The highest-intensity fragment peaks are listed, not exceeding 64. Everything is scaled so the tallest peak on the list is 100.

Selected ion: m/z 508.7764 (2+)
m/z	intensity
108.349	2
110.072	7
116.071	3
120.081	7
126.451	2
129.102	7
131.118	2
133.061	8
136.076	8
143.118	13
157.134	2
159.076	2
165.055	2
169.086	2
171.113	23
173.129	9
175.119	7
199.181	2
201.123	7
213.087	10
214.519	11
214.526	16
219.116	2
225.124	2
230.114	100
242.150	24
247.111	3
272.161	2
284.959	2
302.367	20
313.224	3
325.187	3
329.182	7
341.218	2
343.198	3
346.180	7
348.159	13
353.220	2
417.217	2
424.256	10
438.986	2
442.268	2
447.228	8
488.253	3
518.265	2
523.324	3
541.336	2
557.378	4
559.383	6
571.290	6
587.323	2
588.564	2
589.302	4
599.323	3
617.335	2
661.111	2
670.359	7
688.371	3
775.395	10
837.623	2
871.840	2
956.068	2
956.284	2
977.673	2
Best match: VAAVTVM(+15.99)VPN, very strong, 99%
Modifications: oxidation on M7
Molecular formula: C44H77N11O14S
Precursor error: +1.0 ppm
Explained intensity: 64%
Bonds covered: 8 of 9
Precursor neutral mass: 1015.538 Da
Cleavage: one end was not made by the enzyme
Order taken from the database: V1-A2
Peak labels:
y1 133.061
a2 143.118
b2 171.113
int VT-CO 173.129
int VT 201.123
y2-NH3 213.087
int VM(+15.99)-CO 219.116
y2 230.114
b3 242.150
int VM(+15.99) 247.111
int AVT 272.161
a4 313.224
y3 329.182
b4 341.218
int AAVT 343.198
int VM(+15.99)V 346.180
int TVM(+15.99) 348.159
b5-H2O 424.256
b5 442.268
int VTVM(+15.99) 447.228
b6-H2O 523.324
b6 541.336
b7-H2O 670.359
b7 688.371
y7 775.395

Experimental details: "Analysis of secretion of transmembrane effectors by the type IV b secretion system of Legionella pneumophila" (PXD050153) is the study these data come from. Taxon: Legionella pneumophila. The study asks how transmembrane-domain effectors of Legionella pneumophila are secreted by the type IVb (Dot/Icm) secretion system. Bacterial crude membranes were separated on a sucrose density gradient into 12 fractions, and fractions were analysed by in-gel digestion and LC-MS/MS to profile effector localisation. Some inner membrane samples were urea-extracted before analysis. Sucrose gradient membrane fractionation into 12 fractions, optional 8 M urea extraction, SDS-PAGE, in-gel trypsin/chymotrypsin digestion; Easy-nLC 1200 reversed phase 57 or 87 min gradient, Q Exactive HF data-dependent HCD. For digestion, trypsin was used. Fragmentation method: HCD.